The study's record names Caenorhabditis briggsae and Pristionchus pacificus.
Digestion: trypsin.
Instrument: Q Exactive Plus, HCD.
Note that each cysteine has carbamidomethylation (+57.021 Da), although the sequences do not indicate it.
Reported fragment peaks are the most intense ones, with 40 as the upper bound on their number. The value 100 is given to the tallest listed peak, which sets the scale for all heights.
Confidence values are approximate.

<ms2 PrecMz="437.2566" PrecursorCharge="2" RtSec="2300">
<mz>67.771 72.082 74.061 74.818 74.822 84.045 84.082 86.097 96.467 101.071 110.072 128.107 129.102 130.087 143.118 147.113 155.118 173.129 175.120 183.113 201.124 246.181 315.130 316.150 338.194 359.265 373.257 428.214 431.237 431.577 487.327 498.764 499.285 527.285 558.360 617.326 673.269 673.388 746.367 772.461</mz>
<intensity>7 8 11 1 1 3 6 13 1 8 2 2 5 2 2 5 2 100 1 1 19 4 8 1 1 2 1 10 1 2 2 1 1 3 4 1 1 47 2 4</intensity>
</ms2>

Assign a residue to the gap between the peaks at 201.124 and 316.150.
Gap: 115.026 | Match: aspartate (D) | Residue mass: 115.027

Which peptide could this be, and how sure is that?
1. TVDAQLVK [almost certain]

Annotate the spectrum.
72.08 -> imm V | 74.06 -> a1 | 84.05 -> imm Q-17 | 84.08 -> imm K-17 | 86.10 -> imm L/I | 101.07 -> imm Q | 129.10 -> y1-18 | 130.09 -> y1-17 | 147.11 -> y1 | 173.13 -> a2 | 183.11 -> b2-18 | 201.12 -> b2 | 246.18 -> y2 | 315.13 -> internal DAQ | 316.15 -> b3 | 359.27 -> y3 | 428.21 -> internal DAQL | 487.33 -> y4 | 558.36 -> y5 | 673.39 -> y6 | 772.46 -> y7